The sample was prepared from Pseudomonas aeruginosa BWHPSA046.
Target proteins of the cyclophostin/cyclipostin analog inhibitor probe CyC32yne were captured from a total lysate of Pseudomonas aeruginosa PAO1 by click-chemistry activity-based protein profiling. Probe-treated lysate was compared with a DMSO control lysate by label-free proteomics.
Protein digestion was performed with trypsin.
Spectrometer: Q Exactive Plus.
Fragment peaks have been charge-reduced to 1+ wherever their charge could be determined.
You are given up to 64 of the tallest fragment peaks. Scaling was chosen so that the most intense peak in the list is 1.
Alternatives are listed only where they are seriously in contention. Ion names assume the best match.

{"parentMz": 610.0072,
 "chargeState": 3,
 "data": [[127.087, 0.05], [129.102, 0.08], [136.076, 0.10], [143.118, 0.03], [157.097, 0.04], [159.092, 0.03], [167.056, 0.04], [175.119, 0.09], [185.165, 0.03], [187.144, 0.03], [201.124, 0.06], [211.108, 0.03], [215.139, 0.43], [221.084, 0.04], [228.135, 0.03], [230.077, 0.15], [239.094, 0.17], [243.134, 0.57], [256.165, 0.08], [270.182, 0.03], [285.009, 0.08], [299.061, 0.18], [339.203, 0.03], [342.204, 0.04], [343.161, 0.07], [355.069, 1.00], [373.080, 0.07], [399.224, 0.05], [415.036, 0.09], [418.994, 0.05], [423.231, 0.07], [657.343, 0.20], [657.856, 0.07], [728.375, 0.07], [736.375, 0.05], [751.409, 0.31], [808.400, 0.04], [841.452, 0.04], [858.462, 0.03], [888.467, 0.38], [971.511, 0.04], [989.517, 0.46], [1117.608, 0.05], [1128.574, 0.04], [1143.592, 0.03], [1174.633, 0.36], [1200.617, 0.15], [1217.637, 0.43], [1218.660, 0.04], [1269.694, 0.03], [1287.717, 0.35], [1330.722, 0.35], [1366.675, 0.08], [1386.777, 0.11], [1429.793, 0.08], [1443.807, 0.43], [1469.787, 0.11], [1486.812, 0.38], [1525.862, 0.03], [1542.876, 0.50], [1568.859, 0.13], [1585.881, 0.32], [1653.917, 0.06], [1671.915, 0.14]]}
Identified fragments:
175.12: y1 +R
423.23: y3 +FT
751.41: y7
888.47: y8 +H
989.52: y9 +T
1217.64: y11 +GK(carb)
1330.72: y12 +L
1429.79: y13 +V
1486.81: y14 +G
1585.88: y15 +V
243.13: b2 +IE
342.20: b3 +V
399.22: b4 +G
971.51: y9-H2O
1143.59: y10-NH3
1200.62: y11-NH3
1469.79: y14-NH3
1568.86: y15-NH3
1117.61: b11-NH3
215.14: a2
129.10: internal VG-CO
157.10: internal VG
256.17: internal VGV
270.18: internal GVL
Interpretation: IEVGVLGK(carb)THGSALFTR
Est. probability: 0.85
Could also be: -
Calculated monoisotopic mass: 1827.0003 Da | Precursor mass error: -0.3 ppm | Cleavages seen: 10 of 16 | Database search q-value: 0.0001 | Neutral mass: 1827.000 Da